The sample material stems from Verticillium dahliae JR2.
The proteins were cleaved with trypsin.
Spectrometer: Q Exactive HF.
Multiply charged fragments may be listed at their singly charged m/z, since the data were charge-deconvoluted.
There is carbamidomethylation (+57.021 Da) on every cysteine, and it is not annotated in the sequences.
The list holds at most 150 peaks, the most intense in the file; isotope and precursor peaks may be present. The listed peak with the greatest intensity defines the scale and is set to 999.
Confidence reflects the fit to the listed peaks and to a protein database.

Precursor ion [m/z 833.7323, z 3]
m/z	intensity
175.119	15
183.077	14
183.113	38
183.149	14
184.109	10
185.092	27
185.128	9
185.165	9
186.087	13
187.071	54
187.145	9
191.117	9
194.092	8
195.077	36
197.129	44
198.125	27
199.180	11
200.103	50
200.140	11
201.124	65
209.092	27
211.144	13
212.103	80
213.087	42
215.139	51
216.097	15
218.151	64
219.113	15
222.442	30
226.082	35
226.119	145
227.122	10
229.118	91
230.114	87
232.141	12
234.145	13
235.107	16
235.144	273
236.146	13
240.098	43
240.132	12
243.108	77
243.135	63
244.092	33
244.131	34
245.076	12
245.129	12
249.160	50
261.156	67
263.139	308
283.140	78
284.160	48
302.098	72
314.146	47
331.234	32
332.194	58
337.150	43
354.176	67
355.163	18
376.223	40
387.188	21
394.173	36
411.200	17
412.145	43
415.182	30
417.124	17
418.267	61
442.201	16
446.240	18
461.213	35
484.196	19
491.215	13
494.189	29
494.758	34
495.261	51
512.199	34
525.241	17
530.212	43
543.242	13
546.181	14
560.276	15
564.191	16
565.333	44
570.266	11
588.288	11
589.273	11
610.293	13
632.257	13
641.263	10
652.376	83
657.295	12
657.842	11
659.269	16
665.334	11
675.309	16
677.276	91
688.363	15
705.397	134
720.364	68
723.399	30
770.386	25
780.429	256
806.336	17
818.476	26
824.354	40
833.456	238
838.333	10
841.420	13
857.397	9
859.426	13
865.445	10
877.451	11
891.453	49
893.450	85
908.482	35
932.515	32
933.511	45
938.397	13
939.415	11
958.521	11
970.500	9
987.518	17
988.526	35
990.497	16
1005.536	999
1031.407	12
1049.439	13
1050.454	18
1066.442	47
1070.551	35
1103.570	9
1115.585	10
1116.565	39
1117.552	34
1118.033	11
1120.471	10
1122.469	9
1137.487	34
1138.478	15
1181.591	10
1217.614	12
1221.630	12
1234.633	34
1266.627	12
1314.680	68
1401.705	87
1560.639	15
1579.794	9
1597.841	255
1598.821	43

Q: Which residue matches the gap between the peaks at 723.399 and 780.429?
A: For a gap of 57.030, the match is glycine (G), with residue mass 57.021.

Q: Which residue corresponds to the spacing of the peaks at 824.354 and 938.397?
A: The gap amounts to 114.043; the matching residue is asparagine (N) at residue mass 114.043.

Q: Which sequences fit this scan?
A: LDGEDFFNQAQTQPQGASFSLAK
Probability: 0.99

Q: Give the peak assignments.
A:
- 185.128: int LA
- 186.087: int QG
- 187.071: int GE
- 198.125: int QP-CO
- 200.103: int QA
- 200.140: y2-H2O
- 201.124: a2
- 212.103: int QT-H2O
- 216.097: int GAS
- 218.151: y2
- 226.119: int QP
- 227.122: int QP 13C
- 229.118: b2
- 230.114: int QT
- 235.107: int SF
- 243.108: int NQ
- 245.076: int ED
- 283.140: int PQG
- 302.098: int DGE
- 314.146: int NQA
- 331.234: y3
- 354.176: int QPQ
- 387.188: a4
- 411.200: int QPQG
- 415.182: b4
- 417.124: int DGED
- 418.267: y4
- 442.201: int NQAQ
- 446.240: y9-NH3++
- 461.213: int FNQA
- 494.758: y10-NH3++
- 512.199: b5-H2O
- 530.212: b5
- 565.333: y5
- 652.376: y6
- 659.269: b6-H2O
- 677.276: b6
- 705.397: y7-H2O
- 723.399: y7
- 780.429: y8
- 806.336: b7-H2O
- 824.354: b7
- 891.453: y9-NH3
- 908.482: y9
- 938.397: b8
- 987.518: y10-H2O
- 988.526: y10-NH3
- 1005.536: y10
- 1049.439: b9-NH3
- 1066.442: b9
- 1115.585: y11-H2O
- 1116.565: y11-NH3
- 1120.471: b10-NH3
- 1137.487: b10
- 1217.614: y12-NH3
- 1234.633: y12

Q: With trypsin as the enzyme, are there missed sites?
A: None were missed.

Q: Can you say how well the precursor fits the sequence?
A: Theoretical m/z = 833.7311, thus error = +1.5 ppm.

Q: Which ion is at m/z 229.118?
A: m/z 229.118 is b2: the first 2 residues (LD), charge 1+.

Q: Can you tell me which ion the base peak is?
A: m/z 1005.536 is due to y10, that is, the last 10 residues (PQGASFSLAK), charge 1+.